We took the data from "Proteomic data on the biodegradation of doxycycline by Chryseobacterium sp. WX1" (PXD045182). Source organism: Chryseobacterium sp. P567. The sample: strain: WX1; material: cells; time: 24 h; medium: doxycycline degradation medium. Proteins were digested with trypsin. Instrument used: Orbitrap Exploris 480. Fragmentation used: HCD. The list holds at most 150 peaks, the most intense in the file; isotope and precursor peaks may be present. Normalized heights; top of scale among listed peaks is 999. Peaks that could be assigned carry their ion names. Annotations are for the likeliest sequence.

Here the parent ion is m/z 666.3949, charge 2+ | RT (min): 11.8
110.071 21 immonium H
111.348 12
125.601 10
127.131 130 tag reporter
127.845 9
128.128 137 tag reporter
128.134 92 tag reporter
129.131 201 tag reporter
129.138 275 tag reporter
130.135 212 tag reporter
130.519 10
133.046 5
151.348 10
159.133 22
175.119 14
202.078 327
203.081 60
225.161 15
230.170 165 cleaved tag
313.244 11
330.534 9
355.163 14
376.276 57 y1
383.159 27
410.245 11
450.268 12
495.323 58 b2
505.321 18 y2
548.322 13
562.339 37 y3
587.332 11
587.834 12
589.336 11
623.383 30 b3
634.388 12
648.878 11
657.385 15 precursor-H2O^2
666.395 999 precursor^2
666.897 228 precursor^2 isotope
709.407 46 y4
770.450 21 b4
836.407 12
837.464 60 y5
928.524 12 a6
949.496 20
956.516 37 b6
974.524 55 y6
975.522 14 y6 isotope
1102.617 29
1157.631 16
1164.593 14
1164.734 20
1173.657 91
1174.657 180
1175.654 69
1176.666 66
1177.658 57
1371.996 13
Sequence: K(tmt)HQFGEK(tmt) (0.70); alternatively (tmt)-KHQFGEK(tmt) (0.25)
The peaks do not settle the modification site.